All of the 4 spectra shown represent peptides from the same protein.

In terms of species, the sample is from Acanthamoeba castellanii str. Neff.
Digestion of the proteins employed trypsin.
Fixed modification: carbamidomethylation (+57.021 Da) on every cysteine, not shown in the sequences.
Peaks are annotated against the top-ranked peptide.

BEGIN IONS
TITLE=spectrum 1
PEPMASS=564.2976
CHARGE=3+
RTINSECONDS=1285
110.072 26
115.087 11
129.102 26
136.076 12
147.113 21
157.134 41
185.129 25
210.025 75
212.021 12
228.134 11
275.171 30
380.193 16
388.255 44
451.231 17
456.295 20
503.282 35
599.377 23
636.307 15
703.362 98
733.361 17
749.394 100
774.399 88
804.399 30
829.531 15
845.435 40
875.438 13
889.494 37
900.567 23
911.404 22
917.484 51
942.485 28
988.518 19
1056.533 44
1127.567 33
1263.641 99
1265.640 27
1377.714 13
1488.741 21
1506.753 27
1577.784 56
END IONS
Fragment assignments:
m/z 147.11: y1 +K
m/z 275.17: y3 +GA
m/z 388.26: y4 +L
m/z 503.28: y5 +D
m/z 703.36: y7 +AE
m/z 774.40: y8 +A
m/z 845.44: y9 +A
m/z 942.49: y10 +P
m/z 1056.53: y12 +GG
m/z 1127.57: y13 +A
m/z 1377.71: y15 +LH
m/z 1506.75: y16 +E
m/z 1577.78: y17 +A
m/z 185.13: b2 +LA
m/z 749.39: b8
m/z 917.48: b10 +PA
m/z 988.52: b11 +A
m/z 129.10: y1-18
m/z 1488.74: y16-18
m/z 157.13: a2
m/z 889.49: a10
m/z 380.19: int ELH
m/z 451.23: int AELH
m/z 110.07: imm. H
Top candidate: LAELHAGGPAAAEDLGAK (confidence 99%)

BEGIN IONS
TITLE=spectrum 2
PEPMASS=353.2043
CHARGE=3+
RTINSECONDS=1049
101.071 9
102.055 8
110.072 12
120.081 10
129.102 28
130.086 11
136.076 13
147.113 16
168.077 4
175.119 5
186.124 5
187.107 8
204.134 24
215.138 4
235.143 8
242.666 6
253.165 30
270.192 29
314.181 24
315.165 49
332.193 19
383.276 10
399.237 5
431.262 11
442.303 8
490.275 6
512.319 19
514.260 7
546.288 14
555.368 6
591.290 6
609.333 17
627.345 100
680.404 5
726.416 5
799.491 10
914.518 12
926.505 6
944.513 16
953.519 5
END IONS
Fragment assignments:
m/z 147.11: y1 +K
m/z 204.13: y2 +G
m/z 332.19: y3 +Q
m/z 431.26: y4 +V
m/z 546.29: y5 +D
m/z 944.51: y8 +RIE
m/z 270.19: b2 +LR
m/z 383.28: b3 +I
m/z 512.32: b4 +E
m/z 627.35: b5 +D
m/z 726.42: b6 +V
m/z 129.10: y1-18
m/z 130.09: y1-17
m/z 186.12: y2-18
m/z 187.11: y2-17
m/z 314.18: y3-18
m/z 315.17: y3-17
m/z 926.51: y8-18
m/z 253.17: b2-17
m/z 609.33: b5-18
m/z 399.24: int RIE
m/z 514.26: int RIED
m/z 101.07: imm. Q
m/z 102.06: imm. E
Top candidate: LRIEDVQGK (confidence 99%)

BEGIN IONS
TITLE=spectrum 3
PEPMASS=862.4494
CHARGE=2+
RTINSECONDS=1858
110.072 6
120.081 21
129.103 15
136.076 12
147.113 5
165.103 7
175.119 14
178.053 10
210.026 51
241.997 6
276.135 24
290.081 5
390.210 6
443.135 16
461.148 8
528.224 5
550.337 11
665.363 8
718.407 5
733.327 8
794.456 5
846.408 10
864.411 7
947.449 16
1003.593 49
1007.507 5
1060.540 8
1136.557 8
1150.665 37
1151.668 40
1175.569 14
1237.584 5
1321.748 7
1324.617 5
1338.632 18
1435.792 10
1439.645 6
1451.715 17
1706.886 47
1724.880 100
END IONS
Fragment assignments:
m/z 175.12: y1 +R
m/z 550.34: y4 +VYI
m/z 665.36: y5 +D
m/z 1003.59: y8 +PLK
m/z 1150.67: y9 +F
m/z 290.08: b2 +EC
m/z 461.15: b4 +NG
m/z 443.14: b4-18
m/z 120.08: imm. F
m/z 136.08: imm. Y
m/z 1151.67: y9 iso1
Top candidate: ECNGIFPLKDVYIR (confidence 99%)

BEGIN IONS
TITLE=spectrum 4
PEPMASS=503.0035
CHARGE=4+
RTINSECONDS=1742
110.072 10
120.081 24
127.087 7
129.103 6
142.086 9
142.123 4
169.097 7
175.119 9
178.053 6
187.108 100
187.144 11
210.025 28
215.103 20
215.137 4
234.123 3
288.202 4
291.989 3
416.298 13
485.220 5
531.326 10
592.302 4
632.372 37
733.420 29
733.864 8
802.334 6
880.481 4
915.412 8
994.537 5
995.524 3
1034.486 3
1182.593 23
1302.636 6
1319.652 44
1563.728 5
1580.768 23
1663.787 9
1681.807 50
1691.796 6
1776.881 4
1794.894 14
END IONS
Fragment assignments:
m/z 175.12: y1 +R
m/z 288.20: y2 +L
m/z 416.30: y3 +K
m/z 531.33: y4 +D
m/z 632.37: y5 +T
m/z 733.42: y6 +T
m/z 880.48: y7 +F
m/z 994.54: y8 +N
m/z 1182.59: y10 +GM
m/z 1319.65: y11 +H
m/z 733.86: y12^2+ +F
m/z 1580.77: y13 +N
m/z 1681.81: y14 +T
m/z 1794.89: y15 +L
m/z 215.10: b2 +DV
m/z 1302.64: y11-17
m/z 1563.73: y13-17
m/z 1663.79: y14-18
m/z 1776.88: y15-18
m/z 187.11: a2
m/z 187.14: int LT-28
m/z 215.14: int LT
m/z 110.07: imm. H
m/z 120.08: imm. F
Top candidate: DVLTNFHGMNFTTDKLR (confidence 99%)

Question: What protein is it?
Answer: Small ribosomal subunit protein eS1 (ACA1_220040, L8GQT3).

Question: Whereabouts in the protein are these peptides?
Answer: LRIEDVQGK (87-95), DVLTNFHGMNFTTDKLR (96-112), ECNGIFPLKDVYIR (201-214), LAELHAGGPAAAEDLGAK (229-246).

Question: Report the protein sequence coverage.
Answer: In residues: 58 of 259, or 22%.